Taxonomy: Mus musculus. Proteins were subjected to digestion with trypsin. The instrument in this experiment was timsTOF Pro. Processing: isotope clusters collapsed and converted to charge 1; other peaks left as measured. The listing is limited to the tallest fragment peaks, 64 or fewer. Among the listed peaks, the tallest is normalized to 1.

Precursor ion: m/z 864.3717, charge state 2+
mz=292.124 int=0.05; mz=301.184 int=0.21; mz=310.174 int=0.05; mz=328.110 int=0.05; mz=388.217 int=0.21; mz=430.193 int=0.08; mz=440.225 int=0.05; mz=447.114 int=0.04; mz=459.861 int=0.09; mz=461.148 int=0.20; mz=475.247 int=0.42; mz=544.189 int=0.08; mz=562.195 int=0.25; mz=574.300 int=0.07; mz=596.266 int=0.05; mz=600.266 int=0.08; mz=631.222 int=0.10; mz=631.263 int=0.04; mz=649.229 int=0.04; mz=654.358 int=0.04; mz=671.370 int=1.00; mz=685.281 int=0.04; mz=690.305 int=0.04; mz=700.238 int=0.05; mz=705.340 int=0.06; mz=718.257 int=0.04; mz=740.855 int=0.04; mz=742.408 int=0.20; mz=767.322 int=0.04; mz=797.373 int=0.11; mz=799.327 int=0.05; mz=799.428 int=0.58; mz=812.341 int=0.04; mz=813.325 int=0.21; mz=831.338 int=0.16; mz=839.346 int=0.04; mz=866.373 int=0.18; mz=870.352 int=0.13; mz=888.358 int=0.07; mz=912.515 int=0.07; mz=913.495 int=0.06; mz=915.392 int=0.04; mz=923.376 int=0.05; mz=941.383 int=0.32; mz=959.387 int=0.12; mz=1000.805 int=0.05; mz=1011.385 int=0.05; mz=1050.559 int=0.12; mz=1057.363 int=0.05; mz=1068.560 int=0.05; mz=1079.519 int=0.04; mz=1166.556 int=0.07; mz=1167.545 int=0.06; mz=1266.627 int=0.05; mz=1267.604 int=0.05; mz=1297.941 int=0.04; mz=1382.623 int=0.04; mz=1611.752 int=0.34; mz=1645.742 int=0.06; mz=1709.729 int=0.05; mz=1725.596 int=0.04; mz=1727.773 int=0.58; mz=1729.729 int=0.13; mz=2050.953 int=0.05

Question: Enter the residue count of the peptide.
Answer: 17 residues.

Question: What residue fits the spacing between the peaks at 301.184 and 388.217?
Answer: They sit 87.033 apart, and that matches serine (S) (residue mass 87.032).

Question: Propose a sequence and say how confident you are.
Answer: DTEDTSS(+79.97)LGAPVSSPGK
How sure: almost certain, 98%

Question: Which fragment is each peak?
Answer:
* 671.370 = y7
* 799.428 = y9
* 475.247 = y5
* 562.195 = b5
* 301.184 = y3
* 388.217 = y4
* 742.408 = y8
* 461.148 = b4
* 831.338 = b8-H3PO4
* 959.387 = b10-H3PO4
* 631.222 = b6-H2O
* 544.189 = b5-H2O
* 888.358 = b9-H3PO4
* 1166.556 = y12
* 912.515 = y10
* 1057.363 = b10
* 328.110 = b3-H2O
* 1068.560 = y12-H3PO4
* 1267.604 = y13
* 1079.519 = y11
* 718.257 = b7-H3PO4
* 1382.623 = y14
* 654.358 = y7-NH3
* 649.229 = b6

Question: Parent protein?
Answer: Solute carrier family 52, riboflavin transporter, member 3 (Slc52a3, Q9D6X5), residues 260 to 276.

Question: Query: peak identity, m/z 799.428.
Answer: m/z 799.428 represents y9, namely the last 9 residues (GAPVSSPGK), charge 1+.

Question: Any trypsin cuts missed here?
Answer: Count: 0.